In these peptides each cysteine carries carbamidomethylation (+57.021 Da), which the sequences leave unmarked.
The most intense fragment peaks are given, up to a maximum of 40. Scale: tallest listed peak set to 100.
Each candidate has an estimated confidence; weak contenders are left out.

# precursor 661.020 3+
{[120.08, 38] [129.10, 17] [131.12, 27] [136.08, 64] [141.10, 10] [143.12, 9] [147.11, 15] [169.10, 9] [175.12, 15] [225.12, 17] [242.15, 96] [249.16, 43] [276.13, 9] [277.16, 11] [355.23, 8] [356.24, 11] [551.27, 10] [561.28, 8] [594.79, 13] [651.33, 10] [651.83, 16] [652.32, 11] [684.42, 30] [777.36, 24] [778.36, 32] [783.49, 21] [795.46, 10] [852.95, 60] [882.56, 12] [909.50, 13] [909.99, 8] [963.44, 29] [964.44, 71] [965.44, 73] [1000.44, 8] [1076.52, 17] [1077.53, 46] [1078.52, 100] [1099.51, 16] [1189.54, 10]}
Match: YLDGEDHGIVVVGINRPK
ID confidence: good, 90%
Other candidates: none
PTMs: none | Chemical formula: C88H141N25O27 | Monoisotopic mass: 1980.0429 Da | Matched intensity: 30% | Cleavages seen: 7 of 17 | Protein's organism: Scophthalmus maximus | Observed mass: 1980.038 Da
Interpreted peaks: y1-H2O 129.10, Imm-Y 136.08, y1 147.11, a2 249.16, b2 277.16, y6 684.42, y7 783.49, y16^2 852.95, y8 882.56, y17^2 909.50, b9 1000.44, b10 1099.51

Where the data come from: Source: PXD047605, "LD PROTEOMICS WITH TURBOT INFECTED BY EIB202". The sample under study is from Scophthalmus maximus. Sample details: material: liver lipid droplets; time: 48 hours post-injection; treatment: PBS injection (control). Proteolysis was carried out with trypsin. Acquisition: HCD on Q Exactive HF.